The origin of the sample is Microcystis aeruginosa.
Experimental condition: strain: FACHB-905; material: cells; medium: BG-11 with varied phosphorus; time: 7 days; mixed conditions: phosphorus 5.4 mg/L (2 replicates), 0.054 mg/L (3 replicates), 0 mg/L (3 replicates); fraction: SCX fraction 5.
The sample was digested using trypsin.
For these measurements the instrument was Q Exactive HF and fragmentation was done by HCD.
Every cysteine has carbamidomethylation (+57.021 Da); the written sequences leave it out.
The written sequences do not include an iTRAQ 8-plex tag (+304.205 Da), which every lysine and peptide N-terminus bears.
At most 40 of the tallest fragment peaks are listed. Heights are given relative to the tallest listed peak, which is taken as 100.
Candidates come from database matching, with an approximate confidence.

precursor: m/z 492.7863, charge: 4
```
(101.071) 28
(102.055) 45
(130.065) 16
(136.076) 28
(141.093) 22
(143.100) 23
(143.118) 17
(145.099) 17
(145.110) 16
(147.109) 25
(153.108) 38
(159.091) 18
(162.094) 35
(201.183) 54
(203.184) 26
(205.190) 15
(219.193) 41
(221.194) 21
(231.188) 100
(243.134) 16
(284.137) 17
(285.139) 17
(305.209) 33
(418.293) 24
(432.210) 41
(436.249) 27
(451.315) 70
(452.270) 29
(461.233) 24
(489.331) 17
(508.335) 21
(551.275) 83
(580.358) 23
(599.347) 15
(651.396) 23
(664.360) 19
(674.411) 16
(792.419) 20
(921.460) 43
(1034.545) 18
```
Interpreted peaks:
451.315 y1 +K
580.358 y2 +E
651.396 y3 +A
436.249 b1 +M
551.275 b2 +D
664.360 b3 +L
792.419 b4 +Q
921.460 b5 +E
1034.545 b6 +L
101.071 Q immonium
102.055 E immonium
305.209 whole tag
Proposed sequence: MDLQELLAVAEK, firm, 99%
Calculated mass: 1967.1223 Da | Precursor mass error: -3.1 ppm | Share of listed intensity explained: 37% | Cleavages seen: 9 of 11 | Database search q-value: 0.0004 | Protein match: Bidirectional hydrogenase diaphorase subunit (hoxF, B0JFG9) | Position in protein: 1-12 | Species: Microcystis aeruginosa